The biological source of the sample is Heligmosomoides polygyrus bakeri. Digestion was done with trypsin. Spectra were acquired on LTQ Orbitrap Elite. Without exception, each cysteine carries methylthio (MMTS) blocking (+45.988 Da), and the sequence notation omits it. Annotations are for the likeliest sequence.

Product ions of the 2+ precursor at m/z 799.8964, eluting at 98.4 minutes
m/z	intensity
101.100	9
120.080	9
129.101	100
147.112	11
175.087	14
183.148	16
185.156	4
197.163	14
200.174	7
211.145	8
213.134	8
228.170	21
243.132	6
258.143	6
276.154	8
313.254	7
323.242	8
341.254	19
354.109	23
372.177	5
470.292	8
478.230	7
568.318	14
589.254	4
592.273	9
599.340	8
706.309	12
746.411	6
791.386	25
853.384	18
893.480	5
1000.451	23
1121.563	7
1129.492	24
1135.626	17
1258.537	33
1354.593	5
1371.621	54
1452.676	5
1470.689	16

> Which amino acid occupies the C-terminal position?
Residue: lysine (K).

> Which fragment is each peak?
immonium F = 120.080, y1-H2O = 129.101, y1 = 147.112, a2 = 200.174, b2-NH3 = 211.145, b2 = 228.170, int. IE = 243.132, y2-H2O = 258.143, y2 = 276.154, b3-H2O = 323.242, b3 = 341.254, int. IEE = 372.177, b4 = 470.292, y3 = 478.230, y4 = 592.273, b5 = 599.340, y5 = 706.309, b6 = 746.411, precursor-NH3^2 = 791.386, y6 = 853.384, b7 = 893.480, y7 = 1000.451, b9 = 1121.563, y8 = 1129.492, y9 = 1258.537, y10-NH3 = 1354.593, y10 = 1371.621, b11 = 1452.676, y11 = 1470.689

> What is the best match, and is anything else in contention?
KVIEEFFNNW(ox)EK - good

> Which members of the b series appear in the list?
b2, b3, b4, b5, b6, b7, b9 and b11.

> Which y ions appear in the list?
y1, y2, y3, y4, y5, y6, y7, y8, y9, y10 and y11.

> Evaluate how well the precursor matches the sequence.
Referenced to the computed m/z of 799.8961, the error is +0.4 ppm.